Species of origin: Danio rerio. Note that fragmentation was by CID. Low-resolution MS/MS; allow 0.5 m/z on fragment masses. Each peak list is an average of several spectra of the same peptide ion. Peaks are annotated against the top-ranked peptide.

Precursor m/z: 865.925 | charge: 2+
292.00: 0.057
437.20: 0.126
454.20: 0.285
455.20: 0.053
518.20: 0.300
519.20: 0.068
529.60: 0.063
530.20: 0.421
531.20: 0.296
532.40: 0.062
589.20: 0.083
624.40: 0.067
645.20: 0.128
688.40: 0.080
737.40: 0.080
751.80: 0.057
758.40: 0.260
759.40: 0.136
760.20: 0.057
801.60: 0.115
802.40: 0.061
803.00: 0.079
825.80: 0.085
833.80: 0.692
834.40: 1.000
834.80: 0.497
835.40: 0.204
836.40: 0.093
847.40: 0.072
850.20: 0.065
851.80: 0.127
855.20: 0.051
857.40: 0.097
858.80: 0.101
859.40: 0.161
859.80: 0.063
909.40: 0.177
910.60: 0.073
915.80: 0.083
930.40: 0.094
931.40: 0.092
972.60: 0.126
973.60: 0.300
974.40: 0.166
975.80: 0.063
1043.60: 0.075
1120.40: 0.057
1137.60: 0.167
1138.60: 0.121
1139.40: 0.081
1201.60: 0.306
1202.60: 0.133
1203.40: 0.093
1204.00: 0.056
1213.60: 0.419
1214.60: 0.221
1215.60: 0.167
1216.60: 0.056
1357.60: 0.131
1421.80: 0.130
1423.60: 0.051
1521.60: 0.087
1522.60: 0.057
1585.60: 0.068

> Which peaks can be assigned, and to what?
y4 = 530.20 | y11 = 1213.60 | b11 = 1201.60 | b9 = 973.60 | b4 = 518.20 | y6 = 758.40 | y11 isotope = 1214.60 | b9 isotope = 974.40 | y6 isotope = 759.40 | b11 isotope = 1202.60 | b13 = 1421.80 | y5 = 645.20 | y7 2+ = 437.20 | b7 = 801.60 | y8 = 930.40 | b5 = 589.20 | b6 = 688.40 | y9 = 1043.60 | b4 isotope = 519.20 | b7 isotope = 802.40 | y7-H2O = 855.20

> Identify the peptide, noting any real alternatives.
RVM[Oxidation]DAVIGDIDGYYK [confident]

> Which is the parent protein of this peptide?
Myoglobin (mb, Q6VN46), residues 127 to 141.

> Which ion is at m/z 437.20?
At m/z 437.20 the ion is y7 2+, which denotes the last 7 residues (DIDGYYK), charge 2+.

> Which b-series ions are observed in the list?
b4, b5, b6, b7, b9, b11 and b13.